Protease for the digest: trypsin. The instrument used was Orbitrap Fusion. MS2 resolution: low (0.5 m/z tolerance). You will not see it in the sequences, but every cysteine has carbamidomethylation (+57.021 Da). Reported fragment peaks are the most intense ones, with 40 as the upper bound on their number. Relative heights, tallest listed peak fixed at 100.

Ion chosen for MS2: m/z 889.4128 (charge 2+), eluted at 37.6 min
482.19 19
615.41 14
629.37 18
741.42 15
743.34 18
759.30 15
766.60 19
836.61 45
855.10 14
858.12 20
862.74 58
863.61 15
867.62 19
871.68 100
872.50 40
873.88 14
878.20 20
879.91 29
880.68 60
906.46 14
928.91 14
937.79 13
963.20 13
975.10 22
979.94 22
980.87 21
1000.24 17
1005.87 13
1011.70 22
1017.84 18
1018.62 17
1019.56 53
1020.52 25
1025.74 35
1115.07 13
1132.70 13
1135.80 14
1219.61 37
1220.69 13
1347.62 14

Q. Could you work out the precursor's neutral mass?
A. Mass (neutral) 1776.811 Da, computed as (m/z − 1.00728) × 2.

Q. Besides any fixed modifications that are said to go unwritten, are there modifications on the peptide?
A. No reportable modification.

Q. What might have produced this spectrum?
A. GEMLQSIFENFGSYR
Estimated confidence: 99%
Could also be: none

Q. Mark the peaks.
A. 880.68 is parent-H2O²⁺, 1019.56 is y(8), 1219.61 is y(10), 1020.52 is y(8)+i, 482.19 is y(4), 743.34 is y(6), 629.37 is y(5) or b(6)-NH3, 741.42 is b(7)-H2O, 759.30 is b(7), 1347.62 is y(11), 906.46 is b(8), 1220.69 is y(10)+i, 1132.70 is y(9)

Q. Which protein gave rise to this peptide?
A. Bacterial toxin RNase RnlA/LsoA DBD domain-containing protein (ELLFYP34_03959, A0A6N3GKK8), residues 478 to 492 (not unique: other genes encoding it, 2).

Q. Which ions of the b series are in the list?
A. b7 and b8.

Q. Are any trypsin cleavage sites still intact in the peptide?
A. No site was missed.

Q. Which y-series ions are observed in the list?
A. y4, y6, y8, y9, y10 and y11.